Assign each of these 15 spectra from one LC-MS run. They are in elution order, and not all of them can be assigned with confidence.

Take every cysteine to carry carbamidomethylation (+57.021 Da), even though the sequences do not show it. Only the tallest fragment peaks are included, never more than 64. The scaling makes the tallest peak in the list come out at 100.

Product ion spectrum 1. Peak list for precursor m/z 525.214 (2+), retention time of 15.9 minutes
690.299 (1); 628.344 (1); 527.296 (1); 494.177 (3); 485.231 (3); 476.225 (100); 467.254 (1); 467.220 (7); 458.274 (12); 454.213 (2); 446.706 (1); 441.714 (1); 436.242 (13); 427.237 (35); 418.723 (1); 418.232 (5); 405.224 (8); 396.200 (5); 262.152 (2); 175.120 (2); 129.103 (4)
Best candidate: S(ph)RTS(ph)PVSR [0.95]
PTMs: phosphorylation on S1 and phosphorylation on S4
Chemical formula: C35H66N14O19P2
Theoretical neutral mass: 1048.4104 Da
Intensity explained: 59%
Backbone bonds with an ion: 4 of 7
Peak assignments:
175.120 → y_1 +R
262.152 → y_2 +S
458.274 → y_4 +PV
441.714 → y_7^2 +RTS(ph)
527.296 → y_5-98
628.344 → y_6-98
494.177 → b_4-98
690.299 → b_6-98
476.225 → precursor-98^2

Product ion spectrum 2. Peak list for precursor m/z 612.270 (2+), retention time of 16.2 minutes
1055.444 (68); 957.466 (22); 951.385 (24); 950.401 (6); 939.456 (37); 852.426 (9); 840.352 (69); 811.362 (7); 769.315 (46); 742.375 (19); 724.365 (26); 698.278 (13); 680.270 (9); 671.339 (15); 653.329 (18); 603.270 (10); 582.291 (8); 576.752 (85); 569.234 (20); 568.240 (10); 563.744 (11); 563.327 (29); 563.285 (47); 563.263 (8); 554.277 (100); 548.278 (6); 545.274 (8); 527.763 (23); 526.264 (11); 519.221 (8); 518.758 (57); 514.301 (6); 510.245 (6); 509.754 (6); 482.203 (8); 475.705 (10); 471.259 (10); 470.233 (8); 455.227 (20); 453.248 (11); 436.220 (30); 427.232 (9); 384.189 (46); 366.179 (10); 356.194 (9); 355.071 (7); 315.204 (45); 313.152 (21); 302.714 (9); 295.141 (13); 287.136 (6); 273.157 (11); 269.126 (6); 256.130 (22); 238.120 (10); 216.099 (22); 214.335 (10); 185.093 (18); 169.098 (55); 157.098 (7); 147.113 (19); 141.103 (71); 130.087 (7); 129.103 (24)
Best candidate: APSQAAESS(ph)PAK [0.95]
PTMs: phosphorylation on S9
Chemical formula: C47H79N14O22P
Theoretical neutral mass: 1222.5231 Da
Intensity explained: 70%
Backbone bonds with an ion: 10 of 11
Peak assignments:
147.113 → y_1 +K
315.204 → y_3 +PA
482.203 → y_4 +S(ph)
569.234 → y_5 +S
698.278 → y_6 +E
769.315 → y_7 +A
840.352 → y_8 +A
1055.444 → y_10 +SQ
576.752 → y_11^2 +P
169.098 → b_2 +AP
256.130 → b_3 +S
384.189 → b_4 +Q
455.227 → b_5 +A
526.264 → b_6 +A
129.103 → y_1-18
130.087 → y_1-17
471.259 → y_5-98
680.270 → y_6-18
671.339 → y_7-98
742.375 → y_8-98
950.401 → y_9-18
951.385 → y_9-17
475.705 → y_9-18^2
957.466 → y_10-98
519.221 → y_10-18^2
527.763 → y_11-98^2
568.240 → y_11-17^2
238.120 → b_3-18
366.179 → b_4-18
811.362 → b_9-98
141.103 → a_2
356.194 → a_4
427.232 → a_5
563.285 → precursor-98^2
603.270 → precursor-18^2
157.098 → int(PS-28)
185.093 → int(PS)
216.099 → int(SQ)
269.126 → int(SQA-18)
287.136 → int(SQA)
295.141 → int(PSQ-18)
313.152 → int(PSQ)

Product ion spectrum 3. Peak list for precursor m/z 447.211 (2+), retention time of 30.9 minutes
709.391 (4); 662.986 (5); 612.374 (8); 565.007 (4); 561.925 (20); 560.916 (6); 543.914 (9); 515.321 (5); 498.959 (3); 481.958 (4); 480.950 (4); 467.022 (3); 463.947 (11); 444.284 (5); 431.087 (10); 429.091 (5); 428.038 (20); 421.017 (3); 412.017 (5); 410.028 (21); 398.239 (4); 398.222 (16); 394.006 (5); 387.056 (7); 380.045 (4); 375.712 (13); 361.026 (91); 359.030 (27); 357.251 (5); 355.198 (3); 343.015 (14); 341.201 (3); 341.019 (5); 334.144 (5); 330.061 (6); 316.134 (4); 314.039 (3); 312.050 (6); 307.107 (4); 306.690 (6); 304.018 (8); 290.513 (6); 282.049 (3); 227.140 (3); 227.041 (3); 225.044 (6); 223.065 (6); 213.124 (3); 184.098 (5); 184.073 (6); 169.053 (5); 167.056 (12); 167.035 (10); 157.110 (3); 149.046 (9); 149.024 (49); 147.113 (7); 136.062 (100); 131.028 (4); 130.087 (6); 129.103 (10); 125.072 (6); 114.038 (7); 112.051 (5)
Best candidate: NS(ph)PASPLK [0.90]
PTMs: phosphorylation on S2
Chemical formula: C35H61N10O15P
Theoretical neutral mass: 892.4055 Da
Intensity explained: 12%
Backbone bonds with an ion: 5 of 7
Peak assignments:
147.113 → y_1 +K
357.251 → y_3 +PL
444.284 → y_4 +S
515.321 → y_5 +A
612.374 → y_6 +P
306.690 → y_6^2
282.049 → b_2 +NS(ph)
129.103 → y_1-18
130.087 → y_1-17
341.201 → y_7-98^2
184.073 → b_2-98
398.222 → precursor-98^2

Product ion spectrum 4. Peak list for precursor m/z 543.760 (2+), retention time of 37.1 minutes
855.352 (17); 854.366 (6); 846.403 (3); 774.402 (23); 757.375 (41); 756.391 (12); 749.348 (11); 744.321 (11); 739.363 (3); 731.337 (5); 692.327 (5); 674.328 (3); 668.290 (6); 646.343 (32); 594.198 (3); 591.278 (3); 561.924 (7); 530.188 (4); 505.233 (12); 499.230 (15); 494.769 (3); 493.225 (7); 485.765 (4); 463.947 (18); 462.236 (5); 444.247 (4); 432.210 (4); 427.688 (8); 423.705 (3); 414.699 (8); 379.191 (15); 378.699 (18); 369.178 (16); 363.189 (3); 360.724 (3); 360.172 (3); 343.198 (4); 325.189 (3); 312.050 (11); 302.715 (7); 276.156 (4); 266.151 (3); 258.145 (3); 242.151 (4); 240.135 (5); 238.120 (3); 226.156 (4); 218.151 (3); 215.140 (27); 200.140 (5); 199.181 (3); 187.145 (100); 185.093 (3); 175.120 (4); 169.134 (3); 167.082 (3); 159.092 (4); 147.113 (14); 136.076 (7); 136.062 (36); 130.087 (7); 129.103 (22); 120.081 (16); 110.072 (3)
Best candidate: TLQTLS(ph)SEK [0.95]
PTMs: phosphorylation on S6
Chemical formula: C42H76N11O20P
Theoretical neutral mass: 1085.5006 Da
Intensity explained: 46%
Backbone bonds with an ion: 7 of 8
Peak assignments:
147.113 → y_1 +K
276.156 → y_2 +E
363.189 → y_3 +S
530.188 → y_4 +S(ph)
744.321 → y_6 +TL
215.140 → b_2 +TL
343.198 → b_3 +Q
444.247 → b_4 +T
129.103 → y_1-18
130.087 → y_1-17
258.145 → y_2-18
432.210 → y_4-98
646.343 → y_6-98
774.402 → y_7-98
854.366 → y_7-18
855.352 → y_7-17
427.688 → y_7-18^2
325.189 → b_3-18
187.145 → a_2
494.769 → precursor-98^2
242.151 → int(LQ)

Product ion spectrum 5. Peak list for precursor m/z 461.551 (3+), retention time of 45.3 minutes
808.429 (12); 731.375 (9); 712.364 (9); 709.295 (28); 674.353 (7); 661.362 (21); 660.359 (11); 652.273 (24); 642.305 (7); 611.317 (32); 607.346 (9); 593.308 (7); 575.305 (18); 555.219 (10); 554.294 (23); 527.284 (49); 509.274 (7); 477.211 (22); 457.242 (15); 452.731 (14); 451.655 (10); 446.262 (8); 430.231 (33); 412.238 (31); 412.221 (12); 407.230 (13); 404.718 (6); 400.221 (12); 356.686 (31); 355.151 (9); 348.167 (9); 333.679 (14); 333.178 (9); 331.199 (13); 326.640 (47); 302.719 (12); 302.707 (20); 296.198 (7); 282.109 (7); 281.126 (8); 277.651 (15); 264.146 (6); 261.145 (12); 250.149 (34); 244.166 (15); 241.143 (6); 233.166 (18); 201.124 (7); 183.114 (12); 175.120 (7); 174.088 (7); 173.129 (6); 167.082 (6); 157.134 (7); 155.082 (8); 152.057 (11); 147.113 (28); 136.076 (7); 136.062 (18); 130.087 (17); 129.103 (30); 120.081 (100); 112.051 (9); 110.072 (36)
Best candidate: KVDSPFGPGS(ph)PSK [0.95]
PTMs: phosphorylation on S10
Chemical formula: C58H92N15O22P
Theoretical neutral mass: 1381.6279 Da
Intensity explained: 52%
Backbone bonds with an ion: 7 of 12
Peak assignments:
147.113 → y_1 +K
331.199 → y_3 +PS
555.219 → y_5 +GS(ph)
652.273 → y_6 +P
326.640 → y_6^2
709.295 → y_7 +G
355.151 → y_7^2
477.211 → y_9^2 +PF
430.231 → b_4
527.284 → b_5 +P
264.146 → b_5^2
674.353 → b_6 +F
731.375 → b_7 +G
129.103 → y_1-18
130.087 → y_1-17
400.221 → y_4-98
457.242 → y_5-98
554.294 → y_6-98
277.651 → y_6-98^2
611.317 → y_7-98
412.221 → b_4-18
509.274 → b_5-18
155.082 → int(GP)
120.081 → F immonium

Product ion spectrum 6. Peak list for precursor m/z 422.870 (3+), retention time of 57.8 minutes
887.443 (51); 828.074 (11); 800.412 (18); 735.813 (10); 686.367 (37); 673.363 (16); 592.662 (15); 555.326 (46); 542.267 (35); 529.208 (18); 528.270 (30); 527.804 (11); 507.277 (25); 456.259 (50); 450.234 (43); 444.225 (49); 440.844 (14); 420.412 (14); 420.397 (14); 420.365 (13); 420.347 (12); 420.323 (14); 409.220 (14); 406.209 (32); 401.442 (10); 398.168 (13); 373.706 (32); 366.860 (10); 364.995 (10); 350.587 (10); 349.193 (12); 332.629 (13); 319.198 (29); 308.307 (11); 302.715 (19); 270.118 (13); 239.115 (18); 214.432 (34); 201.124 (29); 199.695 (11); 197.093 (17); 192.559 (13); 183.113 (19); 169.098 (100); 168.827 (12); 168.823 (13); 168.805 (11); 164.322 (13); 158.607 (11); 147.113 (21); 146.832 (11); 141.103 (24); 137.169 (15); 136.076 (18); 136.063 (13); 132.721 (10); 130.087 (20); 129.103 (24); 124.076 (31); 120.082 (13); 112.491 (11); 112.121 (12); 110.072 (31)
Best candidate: LS(ph)VSNMVHTAK [0.99]
PTMs: phosphorylation on S2
Chemical formula: C50H88N15O19PS
Theoretical neutral mass: 1265.5839 Da
Intensity explained: 35%
Backbone bonds with an ion: 7 of 10
Peak assignments:
147.113 → y_1 +K
319.198 → y_3 +TA
456.259 → y_4 +H
555.326 → y_5 +V
686.367 → y_6 +M
800.412 → y_7 +N
887.443 → y_8 +S
444.225 → y_8^2
129.103 → y_1-18
130.087 → y_1-17
201.124 → y_2-17
528.270 → y_10-98^2
183.113 → b_2-98
409.220 → int(VHTA)
110.072 → H immonium

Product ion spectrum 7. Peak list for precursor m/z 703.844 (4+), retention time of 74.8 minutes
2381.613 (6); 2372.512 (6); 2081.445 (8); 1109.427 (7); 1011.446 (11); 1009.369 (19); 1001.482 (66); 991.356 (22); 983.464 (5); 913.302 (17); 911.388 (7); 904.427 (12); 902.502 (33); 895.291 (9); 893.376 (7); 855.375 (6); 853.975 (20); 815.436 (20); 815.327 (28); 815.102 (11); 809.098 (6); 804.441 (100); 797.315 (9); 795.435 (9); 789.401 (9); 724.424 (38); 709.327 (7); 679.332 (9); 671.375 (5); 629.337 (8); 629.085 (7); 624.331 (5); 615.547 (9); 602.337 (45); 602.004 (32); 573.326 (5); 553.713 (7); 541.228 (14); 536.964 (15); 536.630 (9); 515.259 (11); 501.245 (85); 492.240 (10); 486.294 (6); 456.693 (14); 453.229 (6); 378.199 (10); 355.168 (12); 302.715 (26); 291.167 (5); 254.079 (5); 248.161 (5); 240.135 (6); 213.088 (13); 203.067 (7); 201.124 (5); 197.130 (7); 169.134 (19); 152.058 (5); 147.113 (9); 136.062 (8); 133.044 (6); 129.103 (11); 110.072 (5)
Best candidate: DSS(ph)PSRDPSPVCGSLRPPIVIHSSGK [0.65]; or DSSPS(ph)RDPSPVCGSLRPPIVIHSSGK [0.20]; or another sequence or form [0.15]
Too few site-determining ions to place the modification firmly.
Peak assignments (best match):
147.113 → y_1 +K
291.167 → y_3 +SG
378.199 → y_4 +S
515.259 → y_5 +H
724.424 → y_14^2
804.441 → y_15^2 +C
536.630 → y_15^3
853.975 → y_16^2 +V
902.502 → y_17^2 +P
602.004 → y_17^3
815.102 → y_23^3
203.067 → b_2 +DS
1009.369 → b_9
553.713 → b_10^2 +P
129.103 → y_1-18
795.435 → y_15-18^2
911.388 → b_9-98
991.356 → b_9-18
110.072 → H immonium
133.044 → C(cam) immonium
536.964 → y_15^3 isotope
602.337 → y_17^3 isotope
815.436 → y_23^3 isotope

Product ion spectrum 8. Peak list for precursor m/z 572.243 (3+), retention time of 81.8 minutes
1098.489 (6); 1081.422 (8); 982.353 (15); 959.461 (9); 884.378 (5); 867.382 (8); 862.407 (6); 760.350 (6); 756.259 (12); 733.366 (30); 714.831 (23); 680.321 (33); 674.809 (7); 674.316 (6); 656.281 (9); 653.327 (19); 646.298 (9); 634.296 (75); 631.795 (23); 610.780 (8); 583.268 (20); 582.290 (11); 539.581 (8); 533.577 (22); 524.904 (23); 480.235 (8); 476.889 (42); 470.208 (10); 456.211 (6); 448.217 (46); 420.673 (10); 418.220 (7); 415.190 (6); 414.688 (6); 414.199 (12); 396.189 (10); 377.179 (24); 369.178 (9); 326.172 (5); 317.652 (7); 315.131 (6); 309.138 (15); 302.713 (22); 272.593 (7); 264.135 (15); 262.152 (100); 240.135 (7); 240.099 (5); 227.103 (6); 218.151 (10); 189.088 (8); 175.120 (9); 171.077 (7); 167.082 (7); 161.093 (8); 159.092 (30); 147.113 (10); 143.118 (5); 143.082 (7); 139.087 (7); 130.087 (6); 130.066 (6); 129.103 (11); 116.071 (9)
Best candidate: RNPHEVQPS(ph)Y(ph)ATR [0.50]; or RNPHEVQPS(ph)YAT(ph)R [0.20]; or RNPHEVQPSY(ph)AT(ph)R [0.10]; or another sequence or form [0.20]
Too few site-determining ions to place the modification firmly.
Peak assignments (best match):
175.120 → y_1 +R
982.353 → y_7
1081.422 → y_8 +V
634.296 → b_5
317.652 → b_5^2
733.366 → b_6 +V
884.378 → y_7-98
309.138 → b_5-17^2
539.581 → precursor-98^3

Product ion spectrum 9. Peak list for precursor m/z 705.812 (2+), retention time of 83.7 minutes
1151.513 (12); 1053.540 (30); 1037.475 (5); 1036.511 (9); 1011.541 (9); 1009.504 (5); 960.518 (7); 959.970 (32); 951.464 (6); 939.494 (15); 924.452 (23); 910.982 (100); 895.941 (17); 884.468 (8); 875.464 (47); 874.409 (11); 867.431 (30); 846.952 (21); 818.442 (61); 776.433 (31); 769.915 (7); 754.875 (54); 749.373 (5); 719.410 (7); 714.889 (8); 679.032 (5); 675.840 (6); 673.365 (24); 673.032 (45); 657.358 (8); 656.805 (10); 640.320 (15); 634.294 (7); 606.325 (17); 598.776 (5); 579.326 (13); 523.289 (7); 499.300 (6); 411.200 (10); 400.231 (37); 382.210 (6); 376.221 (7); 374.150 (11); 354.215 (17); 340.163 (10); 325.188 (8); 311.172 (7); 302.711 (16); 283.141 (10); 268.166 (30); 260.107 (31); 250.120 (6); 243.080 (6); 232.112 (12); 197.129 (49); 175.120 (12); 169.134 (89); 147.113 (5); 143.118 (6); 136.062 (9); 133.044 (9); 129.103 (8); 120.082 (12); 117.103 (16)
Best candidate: VCNYGLT(ph)FTQK [0.98]
PTMs: phosphorylation on T7
Chemical formula: C59H92N15O21PS
Theoretical neutral mass: 1409.6051 Da
Intensity explained: 20%
Backbone bonds with an ion: 6 of 10
Peak assignments:
147.113 → y_1 +K
376.221 → y_3 +TQ
523.289 → y_4 +F
874.409 → y_7 +GLT(ph)
1037.475 → y_8 +Y
1151.513 → y_9 +N
260.107 → b_2 +VC
374.150 → b_3 +N
129.103 → y_1-18
606.325 → y_5-98
719.410 → y_6-98
776.433 → y_7-98
939.494 → y_8-98
1053.540 → y_9-98
232.112 → a_2
120.082 → F immonium
133.044 → C(cam) immonium

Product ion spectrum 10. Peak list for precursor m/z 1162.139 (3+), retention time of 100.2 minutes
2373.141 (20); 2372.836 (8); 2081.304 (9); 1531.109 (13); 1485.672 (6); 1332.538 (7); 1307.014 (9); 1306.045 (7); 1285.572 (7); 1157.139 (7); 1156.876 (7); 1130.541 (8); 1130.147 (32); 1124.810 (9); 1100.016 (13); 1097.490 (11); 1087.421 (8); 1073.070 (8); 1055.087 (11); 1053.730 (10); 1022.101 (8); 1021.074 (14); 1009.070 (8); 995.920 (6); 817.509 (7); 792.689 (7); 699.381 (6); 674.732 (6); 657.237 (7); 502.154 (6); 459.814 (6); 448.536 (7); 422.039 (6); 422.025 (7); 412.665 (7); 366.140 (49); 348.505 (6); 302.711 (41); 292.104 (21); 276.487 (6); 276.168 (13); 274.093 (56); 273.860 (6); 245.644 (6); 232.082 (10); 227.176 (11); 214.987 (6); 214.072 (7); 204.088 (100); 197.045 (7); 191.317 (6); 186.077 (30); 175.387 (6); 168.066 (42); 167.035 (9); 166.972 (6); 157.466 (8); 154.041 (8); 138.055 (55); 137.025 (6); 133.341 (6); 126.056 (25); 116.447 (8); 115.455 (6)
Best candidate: LLTPDEIKQS(ph)PDEFCHS(ph)DFEDASQGSDTR [0.15]; or LLT(ph)PDEIKQS(ph)PDEFCHSDFEDASQGSDTR [0.10]; or LLT(ph)PDEIKQSPDEFCHS(ph)DFEDASQGSDTR [0.10]; or LLTPDEIKQSPDEFCHSDFEDAS(ph)QGS(ph)DTR [0.05]; or another sequence or form [0.60]
Too few site-determining ions to place the modification firmly.
Peak assignments (best match):
276.168 → y_2 +TR
227.176 → b_2 +LL
995.920 → b_16^2
1332.538 → b_21^2

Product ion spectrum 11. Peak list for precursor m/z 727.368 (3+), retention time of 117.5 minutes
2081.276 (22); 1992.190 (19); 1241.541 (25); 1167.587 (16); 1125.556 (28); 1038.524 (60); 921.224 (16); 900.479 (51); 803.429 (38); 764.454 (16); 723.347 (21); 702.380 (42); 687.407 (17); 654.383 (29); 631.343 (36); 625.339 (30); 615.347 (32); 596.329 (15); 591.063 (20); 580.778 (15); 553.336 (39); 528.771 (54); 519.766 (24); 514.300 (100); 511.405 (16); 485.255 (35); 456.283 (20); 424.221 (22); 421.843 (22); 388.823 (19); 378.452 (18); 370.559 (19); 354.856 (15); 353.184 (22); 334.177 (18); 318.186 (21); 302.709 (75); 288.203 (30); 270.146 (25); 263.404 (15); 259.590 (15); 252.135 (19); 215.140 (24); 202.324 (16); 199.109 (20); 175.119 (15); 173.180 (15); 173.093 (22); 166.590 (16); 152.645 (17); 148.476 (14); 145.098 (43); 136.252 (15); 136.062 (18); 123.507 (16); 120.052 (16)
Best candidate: TAPTALGITLSSS(ph)PTSTPELR [0.95]
PTMs: phosphorylation on S13
Chemical formula: C90H155N24O36P
Theoretical neutral mass: 2179.0773 Da
Intensity explained: 42%
Backbone bonds with an ion: 10 of 20
Peak assignments:
175.119 → y_1 +R
288.203 → y_2 +L
514.300 → y_4 +PE
615.347 → y_5 +T
702.380 → y_6 +S
803.429 → y_7 +T
900.479 → y_8 +P
1241.541 → y_11 +SSS(ph)
173.093 → b_2 +TA
270.146 → b_3 +P
485.255 → y_9-98^2
528.771 → y_10-98^2
252.135 → b_3-18
353.184 → b_4-18
424.221 → b_5-18
145.098 → a_2
553.336 → int(PTALGI)

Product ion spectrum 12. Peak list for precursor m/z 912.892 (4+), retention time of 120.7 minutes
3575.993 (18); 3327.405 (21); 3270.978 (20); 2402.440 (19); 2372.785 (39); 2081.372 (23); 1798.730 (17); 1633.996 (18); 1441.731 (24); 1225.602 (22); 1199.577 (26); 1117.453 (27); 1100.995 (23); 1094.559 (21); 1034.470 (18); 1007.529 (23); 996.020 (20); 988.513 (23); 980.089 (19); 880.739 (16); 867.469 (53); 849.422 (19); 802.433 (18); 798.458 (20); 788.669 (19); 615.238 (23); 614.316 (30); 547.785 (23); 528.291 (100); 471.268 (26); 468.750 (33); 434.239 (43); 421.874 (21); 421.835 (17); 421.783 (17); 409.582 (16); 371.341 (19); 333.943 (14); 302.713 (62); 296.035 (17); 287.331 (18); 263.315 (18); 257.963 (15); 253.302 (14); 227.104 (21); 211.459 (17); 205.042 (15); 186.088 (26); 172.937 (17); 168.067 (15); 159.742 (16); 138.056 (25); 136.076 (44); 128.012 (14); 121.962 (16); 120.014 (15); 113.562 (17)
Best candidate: GAEQDNPNQYSWGENYAGSSGLMSAS(ph)PELGPAQR [0.90]
PTMs: phosphorylation on S26
Chemical formula: C150H223N44O59PS
Theoretical neutral mass: 3647.5260 Da
Intensity explained: 35%
Backbone bonds with an ion: 6 of 33
Peak assignments:
471.268 → y_4
528.291 → y_5 +G
867.469 → y_8 +PEL
434.239 → y_8^2
1034.470 → y_9 +S(ph)
615.238 → b_6
1117.453 → b_10
468.750 → y_9-98^2
1007.529 → y_10-98
1094.559 → y_11-98
547.785 → y_11-98^2
1225.602 → y_12-98
849.422 → y_18-98^2
136.076 → Y immonium

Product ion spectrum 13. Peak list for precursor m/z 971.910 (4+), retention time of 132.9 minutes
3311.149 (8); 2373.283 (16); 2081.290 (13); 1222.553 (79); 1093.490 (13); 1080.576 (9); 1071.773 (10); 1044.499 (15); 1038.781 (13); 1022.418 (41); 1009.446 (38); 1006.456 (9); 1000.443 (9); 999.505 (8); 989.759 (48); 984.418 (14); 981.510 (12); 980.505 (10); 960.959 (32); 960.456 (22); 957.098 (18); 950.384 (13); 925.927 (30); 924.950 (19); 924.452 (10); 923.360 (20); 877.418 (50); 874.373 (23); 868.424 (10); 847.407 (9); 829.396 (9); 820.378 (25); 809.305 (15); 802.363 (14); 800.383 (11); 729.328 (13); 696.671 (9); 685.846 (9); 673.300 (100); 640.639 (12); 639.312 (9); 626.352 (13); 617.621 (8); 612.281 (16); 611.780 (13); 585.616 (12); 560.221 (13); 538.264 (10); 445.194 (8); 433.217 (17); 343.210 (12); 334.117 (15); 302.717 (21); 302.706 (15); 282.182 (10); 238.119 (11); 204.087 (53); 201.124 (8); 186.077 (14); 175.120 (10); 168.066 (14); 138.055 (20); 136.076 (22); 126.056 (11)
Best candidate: DTLDDLFPNEDEQS(ph)PAPS(ph)PGGGDVSGQHGGYEIPAR [0.90]
PTMs: phosphorylation on S14 and phosphorylation on S18
Chemical formula: C158H236N44O67P2
Theoretical neutral mass: 3883.5888 Da
Intensity explained: 40%
Backbone bonds with an ion: 12 of 35
Peak assignments:
175.120 → y_1 +R
343.210 → y_3 +PA
999.505 → y_9
685.846 → y_13^2
800.383 → y_16^2 +GGD
877.418 → y_18^2 +PG
1009.446 → y_20^2 +PS(ph)
1093.490 → y_22^2 +PA
729.328 → y_22^3
1022.418 → y_29^3
445.194 → b_4
560.221 → b_5 +D
673.300 → b_6 +L
820.378 → b_7 +F
960.456 → y_20-98^2
1000.443 → y_20-18^2
1044.499 → y_22-98^2
802.363 → b_7-18
282.182 → int(IPA)
136.076 → Y immonium
960.959 → y_20-98^2 isotope

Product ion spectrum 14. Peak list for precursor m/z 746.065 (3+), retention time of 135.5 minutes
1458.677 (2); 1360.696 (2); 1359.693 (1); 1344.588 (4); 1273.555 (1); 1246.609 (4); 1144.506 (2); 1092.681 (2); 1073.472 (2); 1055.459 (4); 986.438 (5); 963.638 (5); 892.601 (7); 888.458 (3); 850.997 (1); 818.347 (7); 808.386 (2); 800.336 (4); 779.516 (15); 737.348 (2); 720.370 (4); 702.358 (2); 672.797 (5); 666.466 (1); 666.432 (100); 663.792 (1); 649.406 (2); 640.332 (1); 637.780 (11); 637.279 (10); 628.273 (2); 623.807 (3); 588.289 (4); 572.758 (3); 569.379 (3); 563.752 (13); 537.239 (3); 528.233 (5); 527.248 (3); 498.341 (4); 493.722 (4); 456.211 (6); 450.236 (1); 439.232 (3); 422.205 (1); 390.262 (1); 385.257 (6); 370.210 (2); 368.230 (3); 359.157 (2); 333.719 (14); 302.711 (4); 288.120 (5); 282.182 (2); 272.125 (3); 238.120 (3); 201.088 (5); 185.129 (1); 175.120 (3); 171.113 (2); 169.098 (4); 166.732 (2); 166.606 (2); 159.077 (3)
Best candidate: VAAQS(ph)PPSPASAEALLPALPLR [0.80]; or VAAQSPPS(ph)PASAEALLPALPLR [0.20]
Too few site-determining ions to place the modification firmly.
Peak assignments (best match):
175.120 → y_1 +R
385.257 → y_3 +PL
498.341 → y_4 +L
569.379 → y_5 +A
666.432 → y_6 +P
333.719 → y_6^2
779.516 → y_7 +L
390.262 → y_7^2
892.601 → y_8 +L
963.638 → y_9 +A
1092.681 → y_10 +E
171.113 → b_2 +VA
370.210 → b_4 +AQ
818.347 → b_8
986.438 → b_10 +PA
1073.472 → b_11 +S
1144.506 → b_12 +A
1273.555 → b_13 +E
1344.588 → b_14 +A
368.230 → y_3-17
649.406 → y_6-17
439.232 → b_5-98
720.370 → b_8-98
800.336 → b_8-18
888.458 → b_10-98
1055.459 → b_11-18
1246.609 → b_14-98
1359.693 → b_15-98
159.077 → int(AS)
169.098 → int(PA)
185.129 → int(AL)
201.088 → int(AE)
272.125 → int(AEA)
282.182 → int(LPA)
288.120 → int(SAE)
359.157 → int(ASAE)
450.236 → int(PPSPA)
456.211 → int(PASAE)
527.248 → int(PASAEA)

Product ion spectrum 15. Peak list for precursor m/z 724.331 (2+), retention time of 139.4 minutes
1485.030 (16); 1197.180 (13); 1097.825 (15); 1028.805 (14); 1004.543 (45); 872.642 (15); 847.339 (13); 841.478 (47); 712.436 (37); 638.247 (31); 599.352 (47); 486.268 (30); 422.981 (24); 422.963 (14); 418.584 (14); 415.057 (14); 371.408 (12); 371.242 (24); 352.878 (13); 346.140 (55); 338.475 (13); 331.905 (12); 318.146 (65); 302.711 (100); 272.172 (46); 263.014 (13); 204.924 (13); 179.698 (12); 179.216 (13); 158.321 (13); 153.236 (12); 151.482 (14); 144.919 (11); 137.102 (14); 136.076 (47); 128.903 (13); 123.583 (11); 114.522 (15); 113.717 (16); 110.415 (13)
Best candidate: (ac)-AS(ph)YYEILDVPR [0.99]
PTMs: acetylation on the N-terminus and phosphorylation on S2
Chemical formula: C63H95N14O23P
Theoretical neutral mass: 1446.6432 Da
Intensity explained: 43%
Backbone bonds with an ion: 7 of 10
Peak assignments:
272.172 → y_2 +PR
371.242 → y_3 +V
486.268 → y_4 +D
599.352 → y_5 +L
712.436 → y_6 +I
841.478 → y_7 +E
1004.543 → y_8 +Y
346.140 → b_3-98
638.247 → b_5-98
136.076 → Y immonium

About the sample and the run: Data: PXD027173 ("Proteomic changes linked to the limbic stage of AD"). Source organism: Homo sapiens. The sample: material: brain tissue, perirhinal cortex; clinical group: Alzheimer's disease (Braak stage III-IV); extract: Fe(III)-IMAC phosphopeptide enrichment. The sample was digested using trypsin. Instrument: Q Exactive HF, HCD.